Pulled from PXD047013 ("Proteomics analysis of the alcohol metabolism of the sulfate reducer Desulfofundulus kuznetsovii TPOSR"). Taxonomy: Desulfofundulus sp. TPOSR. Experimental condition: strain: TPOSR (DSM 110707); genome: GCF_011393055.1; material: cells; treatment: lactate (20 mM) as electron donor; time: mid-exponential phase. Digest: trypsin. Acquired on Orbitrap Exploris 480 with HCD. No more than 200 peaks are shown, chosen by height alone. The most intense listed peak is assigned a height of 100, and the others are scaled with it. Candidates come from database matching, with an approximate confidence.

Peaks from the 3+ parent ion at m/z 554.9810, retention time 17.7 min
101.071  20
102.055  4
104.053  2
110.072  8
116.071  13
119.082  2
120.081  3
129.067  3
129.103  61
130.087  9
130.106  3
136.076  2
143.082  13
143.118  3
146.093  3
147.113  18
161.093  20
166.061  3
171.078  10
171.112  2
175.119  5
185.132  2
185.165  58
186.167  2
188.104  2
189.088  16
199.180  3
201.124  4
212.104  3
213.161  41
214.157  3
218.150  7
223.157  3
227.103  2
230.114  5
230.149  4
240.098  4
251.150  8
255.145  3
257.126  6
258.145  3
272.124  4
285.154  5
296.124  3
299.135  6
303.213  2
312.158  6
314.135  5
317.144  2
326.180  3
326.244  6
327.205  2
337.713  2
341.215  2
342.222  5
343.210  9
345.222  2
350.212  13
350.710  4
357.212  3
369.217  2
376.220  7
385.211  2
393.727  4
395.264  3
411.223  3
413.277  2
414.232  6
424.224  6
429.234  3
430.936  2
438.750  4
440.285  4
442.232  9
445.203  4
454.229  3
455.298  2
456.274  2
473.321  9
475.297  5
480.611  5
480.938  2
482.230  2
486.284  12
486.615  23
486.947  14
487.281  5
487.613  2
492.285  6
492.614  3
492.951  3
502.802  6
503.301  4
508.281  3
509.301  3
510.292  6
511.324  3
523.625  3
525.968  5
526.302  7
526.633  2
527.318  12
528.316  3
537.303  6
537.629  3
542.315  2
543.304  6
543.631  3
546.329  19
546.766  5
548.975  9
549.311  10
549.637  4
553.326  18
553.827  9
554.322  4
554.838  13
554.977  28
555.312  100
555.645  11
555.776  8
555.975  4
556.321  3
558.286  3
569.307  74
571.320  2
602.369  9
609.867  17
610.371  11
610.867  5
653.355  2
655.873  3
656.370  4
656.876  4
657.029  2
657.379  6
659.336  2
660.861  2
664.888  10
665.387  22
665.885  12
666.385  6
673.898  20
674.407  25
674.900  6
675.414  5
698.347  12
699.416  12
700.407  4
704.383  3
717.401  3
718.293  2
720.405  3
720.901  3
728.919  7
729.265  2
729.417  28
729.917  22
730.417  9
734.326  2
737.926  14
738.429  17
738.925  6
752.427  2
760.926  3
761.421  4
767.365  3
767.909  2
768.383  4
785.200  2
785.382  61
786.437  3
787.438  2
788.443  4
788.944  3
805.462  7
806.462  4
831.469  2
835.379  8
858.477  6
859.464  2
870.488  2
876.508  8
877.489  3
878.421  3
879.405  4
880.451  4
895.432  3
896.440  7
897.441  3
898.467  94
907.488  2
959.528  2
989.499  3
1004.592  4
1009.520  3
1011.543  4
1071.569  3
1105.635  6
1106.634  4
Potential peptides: {"STQQITKAMKAVSAAK": 0.99}
Elemental formula: C70H127N21O23S
Calculated monoisotopic mass: 1661.9134 Da
Precursor error: +4.6 ppm
Matched intensity: 36%
Cleavages seen: 14 of 15
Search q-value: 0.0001
Observed mass: 1661.921 Da
Order not fixed by the main ion series: S13-A14
Fragment matches: 129.103 y(1)-H2O; 554.977 precursor 3+; 729.417 y(14)-NH3 2+; 665.387 y(13)-NH3 2+; 729.917 y(14)-NH3 2+ M+1; 673.898 y(13) 2+; 101.071 immonium Q; 161.093 a(2); 546.329 y(6); 147.113 y(1); 553.326 y(11) 2+; 609.867 y(12) 2+; 738.429 y(14) 2+ M+1; 189.088 b(2); 737.926 y(14) 2+; 665.885 y(13)-NH3 2+ M+1; 610.371 y(12) 2+ M+1; 171.078 b(2)-H2O; 549.311 precursor-H2O 3+ M+1; 664.888 y(13)-H2O 2+; 553.827 y(11) 2+ M+1; 548.975 precursor-H2O 3+; 730.417 y(14)-NH3 2+ M+2; 130.087 y(1)-NH3; 876.508 y(9); 526.302 y(15) 3+ M+1; 376.220 y(4); 218.150 y(2); 728.919 y(14)-H2O 2+; 805.462 y(8); 666.385 y(13)-NH3 2+ M+2; 858.477 b(8); 492.285 y(14) 3+; 502.802 y(10) 2+; 299.135 b(3)-H2O; 738.925 y(14) 2+ M+2; 1105.635 y(11); 525.968 y(15) 3+; 475.297 y(5); 230.114 internal SAA; 201.124 y(2)-NH3; 445.203 b(4); 788.443 y(15) 2+; 1106.634 y(11) M+1; 1004.592 y(10); 503.301 y(10) 2+ M+1; 438.750 y(9) 2+; 806.462 y(8) M+1; 130.106 y(1)-H2O M+1; 788.944 y(15) 2+ M+1; 558.286 b(5); 212.104 internal SAA-H2O; 989.499 b(9); 258.145 internal AVS; 104.053 immonium M; 659.336 b(6); 526.633 y(15) 3+ M+2; 317.144 b(3); 385.211 b(7)-H2O 2+; 859.464 y(9)-NH3; 337.713 y(7) 2+